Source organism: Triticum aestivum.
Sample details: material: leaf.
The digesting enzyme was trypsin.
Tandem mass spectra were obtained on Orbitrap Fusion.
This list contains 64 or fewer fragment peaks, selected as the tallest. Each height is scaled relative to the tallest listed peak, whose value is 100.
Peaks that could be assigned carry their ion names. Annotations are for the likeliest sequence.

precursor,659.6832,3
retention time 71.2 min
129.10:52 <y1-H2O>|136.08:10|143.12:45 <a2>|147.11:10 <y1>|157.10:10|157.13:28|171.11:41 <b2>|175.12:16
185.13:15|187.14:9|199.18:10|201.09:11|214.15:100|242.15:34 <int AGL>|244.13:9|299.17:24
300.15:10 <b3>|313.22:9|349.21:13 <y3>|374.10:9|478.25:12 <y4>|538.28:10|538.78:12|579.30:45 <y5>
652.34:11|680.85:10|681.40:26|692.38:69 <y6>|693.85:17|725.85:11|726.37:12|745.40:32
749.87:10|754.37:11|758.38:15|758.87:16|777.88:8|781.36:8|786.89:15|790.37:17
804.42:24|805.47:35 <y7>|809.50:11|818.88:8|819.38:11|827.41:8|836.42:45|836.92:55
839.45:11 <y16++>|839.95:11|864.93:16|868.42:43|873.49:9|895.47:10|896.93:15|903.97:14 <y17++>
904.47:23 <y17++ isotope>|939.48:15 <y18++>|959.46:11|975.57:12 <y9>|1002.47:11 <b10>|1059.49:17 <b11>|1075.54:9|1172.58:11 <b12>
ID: VAEASDKTEAGLILTETTK
Match confidence: 0.99
Modifications: none
Monoisotopic mass: 1976.0314 Da
Mass error: -1.8 ppm
Intensity explained: 38%
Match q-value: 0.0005
Precursor neutral mass: 1976.028 Da